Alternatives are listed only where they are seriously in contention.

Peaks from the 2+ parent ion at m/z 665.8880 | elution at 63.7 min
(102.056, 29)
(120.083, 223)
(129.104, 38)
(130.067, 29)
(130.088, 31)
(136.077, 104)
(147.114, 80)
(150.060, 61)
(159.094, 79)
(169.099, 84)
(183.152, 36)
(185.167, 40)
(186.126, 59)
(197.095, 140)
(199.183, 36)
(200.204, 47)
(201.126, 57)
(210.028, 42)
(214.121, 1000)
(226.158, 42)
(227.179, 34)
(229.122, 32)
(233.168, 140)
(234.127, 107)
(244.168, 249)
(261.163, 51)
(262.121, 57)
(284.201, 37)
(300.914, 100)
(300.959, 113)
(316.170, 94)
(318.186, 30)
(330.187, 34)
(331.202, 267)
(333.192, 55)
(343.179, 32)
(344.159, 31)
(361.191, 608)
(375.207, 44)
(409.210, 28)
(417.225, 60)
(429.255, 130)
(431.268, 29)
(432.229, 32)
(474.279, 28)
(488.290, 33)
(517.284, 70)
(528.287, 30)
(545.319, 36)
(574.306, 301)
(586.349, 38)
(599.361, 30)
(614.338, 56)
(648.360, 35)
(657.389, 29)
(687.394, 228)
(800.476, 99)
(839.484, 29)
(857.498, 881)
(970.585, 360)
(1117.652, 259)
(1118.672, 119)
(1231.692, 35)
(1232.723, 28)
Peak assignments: 147.114 (y1), 244.168 (y2), 331.202 (y3), 517.284 (y4), 574.306 (y5), 687.394 (y6), 800.476 (y7), 857.498 (y8), 429.255 (y8^2), 970.585 (y9), 1117.652 (y10), 1231.692 (y11), 214.121 (b2), 361.191 (b3), 474.279 (b4), 129.104 (y1-H2O), 130.088 (y1-NH3), 226.158 (y2-H2O), 839.484 (y8-H2O), 197.095 (b2-NH3), 343.179 (b3-H2O), 186.126 (a2), 199.183 (LL-CO internal), 227.179 (LL internal), 233.168 (FI-CO internal), 234.127 (NF-CO internal), 261.163 (FI internal), 262.121 (NF internal), 284.201 (IGL internal), 318.186 (FIG internal), 375.207 (NFI internal), 431.268 (FIGL internal), 432.229 (NFIG internal), 120.083 (imm(F)), 159.094 (imm(W))
Best hit: VNFIGLLGWSPK
Confidence: confident
Modifications: none; Elemental formula: C65H99N15O15; Calculated mass: 1329.7445 Da; Precursor mass error: +12.7 ppm; Backbone bonds with an ion: 11 of 11; Specificity: one end was not made by the enzyme

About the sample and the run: Protease used: trypsin. Spectra were acquired by HCD fragmentation; the instrument was Q Exactive HF-X.